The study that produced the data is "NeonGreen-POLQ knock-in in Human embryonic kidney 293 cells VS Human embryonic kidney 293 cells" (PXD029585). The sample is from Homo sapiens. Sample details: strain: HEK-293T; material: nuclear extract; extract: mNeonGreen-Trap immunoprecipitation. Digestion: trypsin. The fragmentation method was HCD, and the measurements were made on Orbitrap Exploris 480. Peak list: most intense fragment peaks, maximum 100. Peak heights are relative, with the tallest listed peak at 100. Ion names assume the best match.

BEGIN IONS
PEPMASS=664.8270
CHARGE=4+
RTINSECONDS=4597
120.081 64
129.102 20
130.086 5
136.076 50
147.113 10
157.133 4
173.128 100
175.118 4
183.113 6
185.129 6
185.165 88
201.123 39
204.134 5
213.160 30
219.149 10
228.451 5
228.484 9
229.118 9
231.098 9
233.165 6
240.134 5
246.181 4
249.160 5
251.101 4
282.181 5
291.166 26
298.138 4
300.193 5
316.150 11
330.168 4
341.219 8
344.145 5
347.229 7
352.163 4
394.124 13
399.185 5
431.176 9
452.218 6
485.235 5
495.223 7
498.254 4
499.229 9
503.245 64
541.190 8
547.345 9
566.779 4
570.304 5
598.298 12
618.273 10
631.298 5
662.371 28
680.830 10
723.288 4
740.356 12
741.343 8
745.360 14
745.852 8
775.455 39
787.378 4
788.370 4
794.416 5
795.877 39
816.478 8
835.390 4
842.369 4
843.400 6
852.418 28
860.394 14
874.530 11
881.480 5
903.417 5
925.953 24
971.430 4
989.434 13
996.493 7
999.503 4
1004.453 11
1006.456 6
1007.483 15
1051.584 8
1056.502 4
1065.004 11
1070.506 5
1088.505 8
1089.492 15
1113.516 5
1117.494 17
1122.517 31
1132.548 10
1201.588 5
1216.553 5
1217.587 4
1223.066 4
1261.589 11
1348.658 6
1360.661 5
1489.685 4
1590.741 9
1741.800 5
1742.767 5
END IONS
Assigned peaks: 120.081 -> immonium F | 129.102 -> y1-H2O | 130.086 -> y1-NH3 | 136.076 -> immonium Y | 147.113 -> y1 | 173.128 -> internal LS-CO | 183.113 -> internal LS-H2O | 185.165 -> a2 | 201.123 -> internal LS | 204.134 -> y2 | 213.160 -> b2 | 229.118 -> internal LD | 231.098 -> internal TE | 282.181 -> b3-H2O | 291.166 -> y3 | 298.138 -> internal SLD-H2O | 300.193 -> b3 | 316.150 -> internal SLD | 330.168 -> internal TEV | 344.145 -> internal LDD | 394.124 -> internal DDY | 431.176 -> internal SLDD | 485.235 -> y5-H2O | 503.245 -> y5 | 541.190 -> internal DDYF | 566.779 -> y10++ | 618.273 -> y6 | 631.298 -> y11++ | 680.830 -> y12++ | 745.360 -> y13++ | 795.877 -> y14++ | 852.418 -> y15++ | 925.953 -> y16++ | 1004.453 -> y9 | 1007.483 -> y17++ | 1065.004 -> y18++ | 1113.516 -> y19-H2O++ | 1122.517 -> y19++ | 1132.548 -> y10 | 1261.589 -> y11 | 1360.661 -> y12 | 1590.741 -> y14
Best hit: VLSLDDYFITEVEKEEKDPDSGK
Probability: 99%
Other candidates: n/a
Modified residues: none
Elemental formula: C117H182N26O44
Calculated mass: 2655.2803 Da
Cleavages seen: 18 of 22
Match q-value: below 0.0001
From protein: YLP motif-containing protein 1 (YLPM1, P49750)
Species: Homo sapiens
Observed mass: 2655.279 Da
Order taken from the database: V1-L2, E15-K17, P19-D20
Probably co-isolated: FVDHVFDEQVIDSLTVK/3 at m/z 664.34, with 246.181 -> y2 | 347.229 -> y3 | 499.229 -> b4 | 547.345 -> y5 | 598.298 -> b5 | 662.371 -> y6 | 775.455 -> y7 | 860.394 -> b7 | 989.434 -> b8 | 1117.494 -> b9